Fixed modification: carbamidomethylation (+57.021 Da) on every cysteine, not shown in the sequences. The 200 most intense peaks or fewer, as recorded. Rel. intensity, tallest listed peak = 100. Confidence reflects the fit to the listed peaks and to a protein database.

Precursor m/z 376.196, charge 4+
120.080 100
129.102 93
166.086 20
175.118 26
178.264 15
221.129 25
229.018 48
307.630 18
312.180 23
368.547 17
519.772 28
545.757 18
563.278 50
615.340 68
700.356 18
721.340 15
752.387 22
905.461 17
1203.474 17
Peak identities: y(1) +R (175.118); y(2) +H (312.180); y(5) +GFV (615.340); y(6) +H (752.387); y(9)^2+ +GQT (519.772); y(10)^2+ +S (563.278); immonium F (120.080)
Top hit: KTFSGQTHGFVHR, confident, 99%
Modifications: none; Calculated monoisotopic mass: 1500.7586 Da; Bonds covered: 6 of 12; Protein match: Carboxymethylenebutenolidase homolog (CMBL, Q96DG6); Order not fixed by the main ion series: K1-F3, G5-T7, G9-V11

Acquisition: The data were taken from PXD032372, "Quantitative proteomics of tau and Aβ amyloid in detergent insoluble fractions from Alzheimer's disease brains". Source species: Homo sapiens. Conditions of this sample: material: frontal cortex; clinical group: Alzheimer's disease. Enzymatic digestion was performed using Lys-N. Fragmentation: HCD; instrument: Orbitrap Eclipse.